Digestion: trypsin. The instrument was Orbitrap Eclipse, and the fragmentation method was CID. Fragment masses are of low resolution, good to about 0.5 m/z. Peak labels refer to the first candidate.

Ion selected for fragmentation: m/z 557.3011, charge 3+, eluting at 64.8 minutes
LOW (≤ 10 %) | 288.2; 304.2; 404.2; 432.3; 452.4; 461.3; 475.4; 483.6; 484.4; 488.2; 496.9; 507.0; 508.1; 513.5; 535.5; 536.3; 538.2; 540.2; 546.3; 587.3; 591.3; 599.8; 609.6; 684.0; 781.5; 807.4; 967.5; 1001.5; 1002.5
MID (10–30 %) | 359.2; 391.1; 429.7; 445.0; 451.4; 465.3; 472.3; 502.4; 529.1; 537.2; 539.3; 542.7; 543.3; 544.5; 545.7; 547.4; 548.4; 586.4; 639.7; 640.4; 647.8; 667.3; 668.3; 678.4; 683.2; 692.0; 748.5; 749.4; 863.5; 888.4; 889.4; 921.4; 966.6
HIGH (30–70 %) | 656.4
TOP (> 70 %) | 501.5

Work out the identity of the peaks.
288.2 is y2 +LR; 359.2 is y3 +A; 472.3 is y4 +I; 586.4 is y5 +N; 749.4 is y6 +Y; 863.5 is y7 +N; 432.3 is y7++; 496.9 is y8++ +E; 547.4 is b2 +(tmtpro)-EI; 678.4 is b3 +M; 807.4 is b4 +E; 921.4 is b5 +N; 461.3 is b5++; 542.7 is b6++ +Y; 599.8 is b7++ +N; 656.4 is b8++ +I; 692.0 is b9++ +A; 748.5 is b10++ +L; 587.3 is y5 iso1

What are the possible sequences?
  (tmtpro)-EIMENYNIALR: secure

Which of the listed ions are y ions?
y2, y3, y4, y5, y6, y7 and y8.

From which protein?
Complement factor H-related protein 1 (CFHR1, Q03591), residues 271 to 281 (shared; other genes: 1).

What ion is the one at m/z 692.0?
m/z 692.0 is assigned as b9++, that is, the first 9 residues (EIMENYNIA), charge 2+.